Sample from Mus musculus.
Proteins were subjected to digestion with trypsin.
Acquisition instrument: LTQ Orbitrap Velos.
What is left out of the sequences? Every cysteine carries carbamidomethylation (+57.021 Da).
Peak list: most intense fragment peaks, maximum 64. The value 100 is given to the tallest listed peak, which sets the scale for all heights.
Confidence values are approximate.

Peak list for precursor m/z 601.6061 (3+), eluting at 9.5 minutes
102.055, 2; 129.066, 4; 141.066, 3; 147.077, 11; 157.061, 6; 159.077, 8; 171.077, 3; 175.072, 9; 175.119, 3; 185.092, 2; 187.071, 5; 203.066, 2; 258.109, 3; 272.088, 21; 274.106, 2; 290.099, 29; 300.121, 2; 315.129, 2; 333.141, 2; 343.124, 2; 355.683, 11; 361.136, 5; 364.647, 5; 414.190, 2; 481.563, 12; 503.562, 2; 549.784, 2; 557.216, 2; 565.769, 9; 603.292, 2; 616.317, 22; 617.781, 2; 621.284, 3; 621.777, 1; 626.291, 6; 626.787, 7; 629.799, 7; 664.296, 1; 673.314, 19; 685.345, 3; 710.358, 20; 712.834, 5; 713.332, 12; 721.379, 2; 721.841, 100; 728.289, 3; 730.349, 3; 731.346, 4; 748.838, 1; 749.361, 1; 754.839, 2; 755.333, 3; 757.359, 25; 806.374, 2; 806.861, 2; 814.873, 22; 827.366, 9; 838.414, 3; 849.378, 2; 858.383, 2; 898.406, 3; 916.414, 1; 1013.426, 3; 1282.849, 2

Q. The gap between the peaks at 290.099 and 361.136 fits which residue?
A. With a residue mass of 71.037, alanine (A) matches the gap of 71.037.

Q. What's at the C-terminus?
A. That is arginine (R).

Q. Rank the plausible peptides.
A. SSDAPSQGGERN(deam)GAQQGR (highly likely)

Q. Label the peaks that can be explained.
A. 721.841 (y14++) | 290.099 (b3) | 757.359 (y15++) | 814.873 (y16++) | 616.317 (y6) | 272.088 (b3-H2O) | 673.314 (y13++) | 713.332 (y14-NH3++) | 147.077 (a2) | 565.769 (y11++) | 175.072 (b2) | 159.077 (internal-DA-CO) | 629.799 (y12++) | 157.061 (b2-H2O) | 712.834 (y14-H2O++) | 187.071 (internal-DA) | 361.136 (b4) | 731.346 (y7) | 129.066 (internal-GA) | 175.119 (y1) | 621.284 (y12-NH3++) | 274.106 (internal-SDA) | 203.066 (internal-SD) | 343.124 (b4-H2O) | 185.092 (internal-PS) | 333.141 (a4) | 849.378 (y17-H2O++) | 102.055 (immonium E) | 858.383 (y17++)